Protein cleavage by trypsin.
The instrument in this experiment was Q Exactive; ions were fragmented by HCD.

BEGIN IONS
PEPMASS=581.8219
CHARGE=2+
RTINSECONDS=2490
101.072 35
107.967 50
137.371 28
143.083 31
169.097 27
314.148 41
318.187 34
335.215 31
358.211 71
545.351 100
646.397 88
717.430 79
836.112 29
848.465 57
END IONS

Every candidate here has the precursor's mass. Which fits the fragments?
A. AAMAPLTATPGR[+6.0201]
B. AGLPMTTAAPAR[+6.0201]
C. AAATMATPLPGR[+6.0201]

Final answer: C, AAATMATPLPGR[+6.0201]. b and y ions with a match: 2 for A, 0 for B and 6 for C.

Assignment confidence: 99%
Annotation: 143.08 -> b2, 318.19 -> y3-NH3, 335.22 -> y3, 545.35 -> y5, 646.40 -> y6, 717.43 -> y7, 848.47 -> y8